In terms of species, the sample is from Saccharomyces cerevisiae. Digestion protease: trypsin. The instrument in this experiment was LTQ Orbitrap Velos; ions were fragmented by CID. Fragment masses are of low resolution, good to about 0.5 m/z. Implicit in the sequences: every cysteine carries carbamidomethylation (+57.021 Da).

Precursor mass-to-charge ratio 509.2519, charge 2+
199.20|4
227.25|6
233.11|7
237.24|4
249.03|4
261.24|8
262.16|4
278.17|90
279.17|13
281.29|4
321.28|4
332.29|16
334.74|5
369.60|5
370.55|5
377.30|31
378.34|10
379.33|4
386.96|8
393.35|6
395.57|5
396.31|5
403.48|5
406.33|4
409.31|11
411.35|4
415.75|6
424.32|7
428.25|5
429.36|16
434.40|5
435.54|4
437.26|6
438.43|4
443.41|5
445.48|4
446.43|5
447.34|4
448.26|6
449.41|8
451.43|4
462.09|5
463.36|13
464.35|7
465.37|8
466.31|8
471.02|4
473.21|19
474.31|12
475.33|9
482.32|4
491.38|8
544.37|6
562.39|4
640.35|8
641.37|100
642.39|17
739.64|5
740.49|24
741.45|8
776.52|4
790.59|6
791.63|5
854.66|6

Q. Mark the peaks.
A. y3 429.36 | y4 544.37 | y5 641.37 | y6 740.49 | b2 278.17 | b3 377.30 | b4 474.31 | y3-H2O 411.35 | b2-NH3 261.24 | b3 13C 378.34 | y5 13C 642.39 | y6 13C 741.45

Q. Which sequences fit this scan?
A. YNVPDFEK[+6.0201]
Confidence: 98%

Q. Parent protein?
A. Homocysteine/cysteine synthase (MET17, P06106), residues 161 to 168.

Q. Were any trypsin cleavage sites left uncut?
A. No missed cleavages.

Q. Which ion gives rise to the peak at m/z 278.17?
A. The annotation at m/z 278.17 is b2, which stands for the first 2 residues (YN), charge 1+.

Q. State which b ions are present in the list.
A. b2, b3 and b4.